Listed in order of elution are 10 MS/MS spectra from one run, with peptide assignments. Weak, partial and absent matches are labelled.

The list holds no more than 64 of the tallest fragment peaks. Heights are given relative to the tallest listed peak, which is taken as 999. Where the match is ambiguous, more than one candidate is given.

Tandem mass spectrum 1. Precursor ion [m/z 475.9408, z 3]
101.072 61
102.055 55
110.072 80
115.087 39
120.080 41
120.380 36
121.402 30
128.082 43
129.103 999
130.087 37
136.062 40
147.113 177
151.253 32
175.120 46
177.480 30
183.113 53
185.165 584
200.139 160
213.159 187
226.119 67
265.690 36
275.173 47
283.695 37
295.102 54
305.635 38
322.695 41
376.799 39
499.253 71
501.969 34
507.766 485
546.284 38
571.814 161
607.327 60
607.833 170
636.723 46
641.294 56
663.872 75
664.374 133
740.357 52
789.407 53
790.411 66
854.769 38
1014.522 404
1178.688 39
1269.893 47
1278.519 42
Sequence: VLAKPQNTAEVQK
Chance of being right: 0.40
Close rivals: VIAKPKN[Deamidated]QAEAQK (prob. 0.30); VIAKPKNQ[Deamidated]AEAQK (prob. 0.15)
Peak annotations (best match): 147.113 -> y1 +K | 275.173 -> y2 +Q | 789.407 -> y7 | 1014.522 -> y9 +PQ | 507.766 -> y9++ | 571.814 -> y10++ +K | 607.327 -> y11++ +A | 663.872 -> y12++ +L | 213.159 -> b2 +VL | 129.103 -> y1-H2O | 130.087 -> y1-NH3 | 499.253 -> y9-NH3++ | 185.165 -> a2 | 200.139 -> internal AK | 226.119 -> internal PQ | 101.072 -> imm(Q) | 102.055 -> imm(E)

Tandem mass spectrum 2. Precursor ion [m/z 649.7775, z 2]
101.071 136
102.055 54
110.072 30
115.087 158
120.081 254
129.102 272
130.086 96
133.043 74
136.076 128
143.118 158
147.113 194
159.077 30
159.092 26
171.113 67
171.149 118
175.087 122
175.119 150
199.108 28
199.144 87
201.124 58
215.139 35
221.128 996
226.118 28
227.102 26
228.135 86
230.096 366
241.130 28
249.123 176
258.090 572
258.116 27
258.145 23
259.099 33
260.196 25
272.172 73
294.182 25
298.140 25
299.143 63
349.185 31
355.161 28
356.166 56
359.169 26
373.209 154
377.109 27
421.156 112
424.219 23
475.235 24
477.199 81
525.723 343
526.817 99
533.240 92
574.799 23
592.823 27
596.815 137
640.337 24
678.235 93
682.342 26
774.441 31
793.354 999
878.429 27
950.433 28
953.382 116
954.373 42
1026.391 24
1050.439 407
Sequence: TFPC[Carbamidomethyl]PYC[Carbamidomethyl]PEK
Chance of being right: 0.90
Close rivals: nothing close
Modified residues: carbamidomethylation on C4 and carbamidomethylation on C7 | Theoretical neutral mass: 1297.5471 Da | Bonds covered: 6 of 9 | Protein's organism: Homo sapiens
Peak annotations: 147.113 -> y1 +K | 373.209 -> y3 +PE | 533.240 -> y4 +C[Carbamidomethyl] | 793.354 -> y6 +PY | 953.382 -> y7 +C[Carbamidomethyl] | 477.199 -> y7++ | 1050.439 -> y8 +P | 525.723 -> y8++ | 249.123 -> b2 +TF | 129.102 -> y1-H2O | 130.086 -> y1-NH3 | 258.145 -> y2-H2O | 221.128 -> a2 | 199.108 -> internal PE-CO | 227.102 -> internal PE | 230.096 -> internal PC[Carbamidomethyl]-CO | 258.090 -> internal PC[Carbamidomethyl] | 421.156 -> internal C[Carbamidomethyl]PY | 678.235 -> internal PC[Carbamidomethyl]PYC[Carbamidomethyl] | 102.055 -> imm(E) | 120.081 -> imm(F) | 133.043 -> imm(C(cam)) | 136.076 -> imm(Y)

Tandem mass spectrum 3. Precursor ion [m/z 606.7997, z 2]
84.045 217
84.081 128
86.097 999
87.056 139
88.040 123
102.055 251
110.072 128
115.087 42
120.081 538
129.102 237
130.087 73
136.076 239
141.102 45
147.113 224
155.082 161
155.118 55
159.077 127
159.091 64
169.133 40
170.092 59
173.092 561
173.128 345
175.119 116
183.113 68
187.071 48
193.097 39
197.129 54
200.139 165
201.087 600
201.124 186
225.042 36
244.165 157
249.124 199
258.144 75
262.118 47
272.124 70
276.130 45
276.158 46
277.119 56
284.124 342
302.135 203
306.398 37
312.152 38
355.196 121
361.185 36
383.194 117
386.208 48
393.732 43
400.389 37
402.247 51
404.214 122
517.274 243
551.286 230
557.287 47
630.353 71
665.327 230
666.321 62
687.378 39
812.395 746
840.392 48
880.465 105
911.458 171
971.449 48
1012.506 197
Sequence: AETVFNFQEK
Chance of being right: 0.99
Close rivals: nothing close
Modified residues: none | Theoretical neutral mass: 1211.5823 Da | Bonds covered: 8 of 9 | Protein's organism: Homo sapiens
Peak annotations: 147.113 -> y1 +K | 276.158 -> y2 +E | 404.214 -> y3 +Q | 551.286 -> y4 +F | 665.327 -> y5 +N | 812.395 -> y6 +F | 911.458 -> y7 +V | 1012.506 -> y8 +T | 201.087 -> b2 +AE | 302.135 -> b3 +T | 129.102 -> y1-H2O | 130.087 -> y1-NH3 | 258.144 -> y2-H2O | 386.208 -> y3-H2O | 284.124 -> b3-H2O | 383.194 -> b4-H2O | 173.092 -> a2 | 173.128 -> internal TV-CO | 183.113 -> internal TV-H2O | 201.124 -> internal TV | 262.118 -> internal FN | 361.185 -> internal VFN | 84.045 -> imm(E-H2O) | 84.081 -> imm(K-NH3) | 87.056 -> imm(N) | 102.055 -> imm(E) | 120.081 -> imm(F)

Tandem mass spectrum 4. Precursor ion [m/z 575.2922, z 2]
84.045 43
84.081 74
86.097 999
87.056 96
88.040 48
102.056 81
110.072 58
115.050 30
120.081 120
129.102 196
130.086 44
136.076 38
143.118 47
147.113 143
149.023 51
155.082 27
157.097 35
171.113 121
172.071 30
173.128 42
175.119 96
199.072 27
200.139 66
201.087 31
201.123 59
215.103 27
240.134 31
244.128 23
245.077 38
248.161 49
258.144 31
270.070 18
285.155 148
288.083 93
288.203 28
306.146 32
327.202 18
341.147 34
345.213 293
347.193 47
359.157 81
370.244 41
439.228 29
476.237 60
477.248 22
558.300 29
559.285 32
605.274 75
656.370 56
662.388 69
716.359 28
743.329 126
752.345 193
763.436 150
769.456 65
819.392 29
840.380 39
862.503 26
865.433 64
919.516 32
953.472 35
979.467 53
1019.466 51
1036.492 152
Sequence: IGNLFEEAEK
Chance of being right: 0.99
Close rivals: nothing close
Modified residues: none | Theoretical neutral mass: 1148.5714 Da | Bonds covered: 8 of 9 | Protein's organism: Homo sapiens
Peak annotations: 147.113 -> y1 +K | 347.193 -> y3 +AE | 476.237 -> y4 +E | 605.274 -> y5 +E | 752.345 -> y6 +F | 865.433 -> y7 +L | 979.467 -> y8 +N | 1036.492 -> y9 +G | 171.113 -> b2 +IG | 285.155 -> b3 +N | 129.102 -> y1-H2O | 130.086 -> y1-NH3 | 258.144 -> y2-H2O | 1019.466 -> y9-NH3 | 143.118 -> a2 | 172.071 -> internal GN | 201.087 -> internal EA | 84.045 -> imm(E-H2O) | 84.081 -> imm(K-NH3) | 86.097 -> imm(L/I) | 87.056 -> imm(N) | 102.056 -> imm(E) | 120.081 -> imm(F)

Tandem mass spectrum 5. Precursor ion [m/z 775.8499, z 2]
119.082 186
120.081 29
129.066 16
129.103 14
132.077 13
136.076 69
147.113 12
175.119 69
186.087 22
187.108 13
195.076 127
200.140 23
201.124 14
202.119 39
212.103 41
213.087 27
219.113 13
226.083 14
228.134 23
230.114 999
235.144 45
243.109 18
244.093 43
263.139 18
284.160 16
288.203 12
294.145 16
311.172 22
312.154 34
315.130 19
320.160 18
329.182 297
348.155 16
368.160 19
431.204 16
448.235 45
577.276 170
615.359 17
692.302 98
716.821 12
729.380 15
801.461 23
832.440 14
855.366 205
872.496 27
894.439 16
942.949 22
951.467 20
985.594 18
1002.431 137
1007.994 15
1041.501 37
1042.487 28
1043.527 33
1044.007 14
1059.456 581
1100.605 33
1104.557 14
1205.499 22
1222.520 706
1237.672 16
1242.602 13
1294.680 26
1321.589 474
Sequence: TQVYGFYDEC[Carbamidomethyl]LR
Chance of being right: 0.99
Close rivals: nothing close
Modified residues: carbamidomethylation on C10 | Theoretical neutral mass: 1549.6871 Da | Bonds covered: 10 of 11
Peak annotations: 175.119 -> y1 +R | 288.203 -> y2 +L | 448.235 -> y3 +C[Carbamidomethyl] | 577.276 -> y4 +E | 692.302 -> y5 +D | 855.366 -> y6 +Y | 1002.431 -> y7 +F | 1059.456 -> y8 +G | 1222.520 -> y9 +Y | 1321.589 -> y10 +V | 230.114 -> b2 +TQ | 329.182 -> b3 +V | 431.204 -> y3-NH3 | 1205.499 -> y9-NH3 | 212.103 -> b2-H2O | 213.087 -> b2-NH3 | 311.172 -> b3-H2O | 312.154 -> b3-NH3 | 202.119 -> a2 | 200.140 -> internal QV-CO | 228.134 -> internal QV | 235.144 -> internal VY-CO | 263.139 -> internal VY | 320.160 -> internal VYG | 368.160 -> internal YGF | 120.081 -> imm(F) | 136.076 -> imm(Y)

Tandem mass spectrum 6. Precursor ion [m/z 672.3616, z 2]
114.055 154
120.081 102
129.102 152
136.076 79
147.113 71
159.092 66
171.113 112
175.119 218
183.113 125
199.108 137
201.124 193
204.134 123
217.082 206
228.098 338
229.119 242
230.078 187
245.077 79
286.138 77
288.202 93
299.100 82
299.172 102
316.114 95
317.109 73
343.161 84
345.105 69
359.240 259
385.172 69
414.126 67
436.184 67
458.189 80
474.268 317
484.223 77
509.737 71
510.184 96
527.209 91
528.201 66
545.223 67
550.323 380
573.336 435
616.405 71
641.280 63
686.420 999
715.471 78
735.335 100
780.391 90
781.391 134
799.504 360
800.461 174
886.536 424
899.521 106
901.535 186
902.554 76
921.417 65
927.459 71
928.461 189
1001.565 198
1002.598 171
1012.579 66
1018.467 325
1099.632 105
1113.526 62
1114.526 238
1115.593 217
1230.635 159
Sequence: LDNDSILVDAIR
Chance of being right: 0.99
Close rivals: nothing close
Modified residues: none | Theoretical neutral mass: 1342.7092 Da | Bonds covered: 11 of 11 | Protein's organism: Homo sapiens
Peak annotations: 175.119 -> y1 +R | 288.202 -> y2 +I | 359.240 -> y3 +A | 474.268 -> y4 +D | 573.336 -> y5 +V | 686.420 -> y6 +L | 799.504 -> y7 +I | 886.536 -> y8 +S | 1001.565 -> y9 +D | 1230.635 -> y11 +DN | 229.119 -> b2 +LD | 343.161 -> b3 +N | 458.189 -> b4 +D | 545.223 -> b5 +S | 527.209 -> b5-H2O | 641.280 -> b6-NH3 | 201.124 -> a2 | 230.078 -> internal DN | 286.138 -> internal VDA | 299.100 -> internal NDS-H2O | 317.109 -> internal NDS | 345.105 -> internal DND

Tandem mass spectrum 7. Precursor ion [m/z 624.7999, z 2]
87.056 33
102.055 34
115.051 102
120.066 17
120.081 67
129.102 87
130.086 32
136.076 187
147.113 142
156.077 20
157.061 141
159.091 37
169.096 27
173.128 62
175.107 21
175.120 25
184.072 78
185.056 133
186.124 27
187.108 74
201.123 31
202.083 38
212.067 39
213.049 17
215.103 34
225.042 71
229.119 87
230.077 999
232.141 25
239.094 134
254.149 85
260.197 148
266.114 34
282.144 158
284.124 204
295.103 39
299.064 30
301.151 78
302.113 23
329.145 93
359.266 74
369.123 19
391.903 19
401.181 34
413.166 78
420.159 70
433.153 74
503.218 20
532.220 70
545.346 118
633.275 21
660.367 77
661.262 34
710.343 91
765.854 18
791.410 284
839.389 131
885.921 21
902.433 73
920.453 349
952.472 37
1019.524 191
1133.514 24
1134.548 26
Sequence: NN[Deamidated]VEMDWVLK
Chance of being right: 0.90
Close rivals: N[Deamidated]NVEMDWVLK (prob. 0.05)
Too few site-determining ions to place the modification firmly.
Modified residues: deamidation on N2 | Theoretical neutral mass: 1247.5856 Da | Bonds covered: 9 of 9 | Protein's organism: Homo sapiens
Peak annotations (best match): 147.113 -> y1 +K | 260.197 -> y2 +L | 359.266 -> y3 +V | 545.346 -> y4 +W | 660.367 -> y5 +D | 791.410 -> y6 +M | 920.453 -> y7 +E | 1019.524 -> y8 +V | 1134.548 -> y9 +N[Deamidated] | 230.077 -> b2 +NN[Deamidated] | 329.145 -> b3 +V | 129.102 -> y1-H2O | 130.086 -> y1-NH3 | 212.067 -> b2-H2O | 213.049 -> b2-NH3 | 87.056 -> a1 | 202.083 -> a2 | 301.151 -> a3 | 187.108 -> internal N[Deamidated]V-CO | 201.123 -> internal VE-CO | 215.103 -> internal N[Deamidated]V | 229.119 -> internal VE | 302.113 -> internal DW | 401.181 -> internal DWV | 433.153 -> internal MDW | 532.220 -> internal MDWV | 102.055 -> imm(E) | 159.091 -> imm(W)

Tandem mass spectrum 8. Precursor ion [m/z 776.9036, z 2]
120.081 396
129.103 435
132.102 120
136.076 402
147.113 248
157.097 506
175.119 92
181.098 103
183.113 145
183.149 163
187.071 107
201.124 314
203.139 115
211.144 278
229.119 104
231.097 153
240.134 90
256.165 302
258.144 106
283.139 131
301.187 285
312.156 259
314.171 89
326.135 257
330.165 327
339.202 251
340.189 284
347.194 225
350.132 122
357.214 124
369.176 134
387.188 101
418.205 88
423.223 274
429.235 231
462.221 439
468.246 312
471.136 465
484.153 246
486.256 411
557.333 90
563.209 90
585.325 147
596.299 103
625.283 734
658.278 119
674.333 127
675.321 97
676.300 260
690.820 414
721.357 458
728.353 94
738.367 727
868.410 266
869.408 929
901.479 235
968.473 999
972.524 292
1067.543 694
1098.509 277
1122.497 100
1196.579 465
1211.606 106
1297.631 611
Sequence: GVVTEVVMIYDAEK
Chance of being right: 0.99
Close rivals: nothing close
Modified residues: none | Theoretical neutral mass: 1551.7854 Da | Bonds covered: 11 of 13 | Protein's organism: Homo sapiens
Peak annotations: 147.113 -> y1 +K | 347.194 -> y3 +AE | 462.221 -> y4 +D | 625.283 -> y5 +Y | 738.367 -> y6 +I | 869.408 -> y7 +M | 968.473 -> y8 +V | 1067.543 -> y9 +V | 1196.579 -> y10 +E | 1297.631 -> y11 +T | 157.097 -> b2 +GV | 256.165 -> b3 +V | 357.214 -> b4 +T | 486.256 -> b5 +E | 585.325 -> b6 +V | 258.144 -> y2-H2O | 330.165 -> y3-NH3 | 339.202 -> b4-H2O | 468.246 -> b5-H2O | 129.103 -> a2 | 557.333 -> a6 | 183.113 -> internal VT-H2O | 187.071 -> internal DA | 201.124 -> internal VT | 229.119 -> internal EV | 231.097 -> internal TE | 350.132 -> internal YDA | 429.235 -> internal VVTE | 136.076 -> imm(Y)

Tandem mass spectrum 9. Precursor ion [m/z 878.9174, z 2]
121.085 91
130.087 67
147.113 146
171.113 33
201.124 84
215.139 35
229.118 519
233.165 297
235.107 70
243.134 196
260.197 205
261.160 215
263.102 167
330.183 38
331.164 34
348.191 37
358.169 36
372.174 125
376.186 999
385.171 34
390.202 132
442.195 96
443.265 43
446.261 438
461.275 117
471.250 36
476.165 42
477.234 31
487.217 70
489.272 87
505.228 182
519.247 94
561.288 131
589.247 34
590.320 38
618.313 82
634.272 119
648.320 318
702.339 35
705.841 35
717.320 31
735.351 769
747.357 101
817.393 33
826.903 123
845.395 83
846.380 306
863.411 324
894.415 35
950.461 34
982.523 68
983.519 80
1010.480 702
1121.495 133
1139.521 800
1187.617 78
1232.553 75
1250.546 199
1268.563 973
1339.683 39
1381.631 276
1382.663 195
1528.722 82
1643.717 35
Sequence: LDFLEEFQSSDGEIK
Chance of being right: 0.99
Close rivals: nothing close
Modified residues: none | Theoretical neutral mass: 1755.8203 Da | Bonds covered: 12 of 14 | Protein's organism: Homo sapiens
Peak annotations: 147.113 -> y1 +K | 260.197 -> y2 +I | 446.261 -> y4 +GE | 561.288 -> y5 +D | 648.320 -> y6 +S | 735.351 -> y7 +S | 863.411 -> y8 +Q | 1010.480 -> y9 +F | 1139.521 -> y10 +E | 1268.563 -> y11 +E | 1528.722 -> y13 +FL | 229.118 -> b2 +LD | 376.186 -> b3 +F | 489.272 -> b4 +L | 618.313 -> b5 +E | 747.357 -> b6 +E | 130.087 -> y1-NH3 | 845.395 -> y8-H2O | 846.380 -> y8-NH3 | 1250.546 -> y11-H2O | 201.124 -> a2 | 348.191 -> a3 | 461.275 -> a4 | 590.320 -> a5 | 215.139 -> internal LE-CO | 233.165 -> internal FL-CO | 235.107 -> internal DF-CO | 243.134 -> internal LE | 261.160 -> internal FL | 263.102 -> internal DF | 372.174 -> internal LEE | 390.202 -> internal FLE | 505.228 -> internal DFLE | 519.247 -> internal FLEE

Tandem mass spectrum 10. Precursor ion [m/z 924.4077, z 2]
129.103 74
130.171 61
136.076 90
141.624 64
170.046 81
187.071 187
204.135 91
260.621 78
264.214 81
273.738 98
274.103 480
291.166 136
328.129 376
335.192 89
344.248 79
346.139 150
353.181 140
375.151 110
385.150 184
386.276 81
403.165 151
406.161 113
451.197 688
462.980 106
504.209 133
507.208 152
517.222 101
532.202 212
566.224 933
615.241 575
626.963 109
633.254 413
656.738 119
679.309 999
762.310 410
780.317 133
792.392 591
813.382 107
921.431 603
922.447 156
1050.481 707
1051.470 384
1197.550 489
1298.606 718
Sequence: Q[Deamidated]FSGETFEEIIDC[Carbamidomethyl]SGK
Chance of being right: 0.65
Close rivals: QFSGETFEEIIDC[Carbamidomethyl]SGK isolated at M+1 (prob. 0.35)
A deamidated peptide is hard to tell from a heavier isotope of the unmodified one.
Protein's organism: Homo sapiens
Peak annotations (best match): 204.135 -> y2 +GK | 291.166 -> y3 +S | 451.197 -> y4 +C[Carbamidomethyl] | 566.224 -> y5 +D | 679.309 -> y6 +I | 792.392 -> y7 +I | 921.431 -> y8 +E | 1050.481 -> y9 +E | 1197.550 -> y10 +F | 1298.606 -> y11 +T | 129.103 -> y1-H2O | 517.222 -> y9-NH3++ | 346.139 -> b3-H2O | 403.165 -> b4-H2O | 532.202 -> b5-H2O | 633.254 -> b6-H2O | 780.317 -> b7-H2O | 187.071 -> internal GE | 274.103 -> internal SGE | 375.151 -> internal SGET | 406.161 -> internal FEE | 507.208 -> internal ETFE

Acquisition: The sample material stems from Homo sapiens. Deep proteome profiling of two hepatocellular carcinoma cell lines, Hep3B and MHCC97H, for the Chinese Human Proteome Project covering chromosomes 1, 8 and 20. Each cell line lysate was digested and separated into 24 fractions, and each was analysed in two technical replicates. Experimental condition: run type: fraction series; strain: Hep3B; material: cells; health: hepatocellular carcinoma; method: Q Exactive, data-dependent LC-MS/MS; fraction: fraction 2. Fragment ions were generated by HCD.